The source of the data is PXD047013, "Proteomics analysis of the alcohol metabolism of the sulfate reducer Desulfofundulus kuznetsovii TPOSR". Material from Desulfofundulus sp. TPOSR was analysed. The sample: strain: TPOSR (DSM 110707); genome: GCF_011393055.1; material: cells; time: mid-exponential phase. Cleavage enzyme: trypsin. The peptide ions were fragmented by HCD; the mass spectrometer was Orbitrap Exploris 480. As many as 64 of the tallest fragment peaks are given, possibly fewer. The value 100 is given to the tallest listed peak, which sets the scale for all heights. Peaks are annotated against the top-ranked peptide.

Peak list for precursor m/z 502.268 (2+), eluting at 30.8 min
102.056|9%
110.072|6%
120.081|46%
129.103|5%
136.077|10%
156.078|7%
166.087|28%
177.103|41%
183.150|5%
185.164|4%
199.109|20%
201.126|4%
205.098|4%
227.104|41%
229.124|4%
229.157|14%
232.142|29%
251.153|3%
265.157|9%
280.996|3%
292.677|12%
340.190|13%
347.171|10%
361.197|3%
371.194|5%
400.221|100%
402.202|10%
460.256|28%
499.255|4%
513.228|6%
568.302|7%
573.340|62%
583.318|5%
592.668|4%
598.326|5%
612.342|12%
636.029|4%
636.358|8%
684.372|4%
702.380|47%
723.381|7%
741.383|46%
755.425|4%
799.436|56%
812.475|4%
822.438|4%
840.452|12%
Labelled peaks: [(232.142, "y2"), (347.171, "y3"), (460.256, "y4"), (573.340, "y5"), (702.380, "y6"), (799.436, "y7"), (400.221, "y7^2"), (205.098, "b2"), (684.372, "y6-18"), (177.103, "a2"), (199.109, "internal PE-28"), (227.104, "internal PE"), (340.190, "internal PEI"), (568.302, "internal PEILD"), (102.056, "imm(E)"), (120.081, "imm(F)")]
Peptide: GFPEILDGR 0.99
Formula: C45H70N12O14
Monoisotopic mass: 1002.5134 Da
Matched intensity: 67%
Bond coverage: 6 of 8
Neutral mass: 1002.521 Da
Stretches of unproven order: G1-F2, G8-R9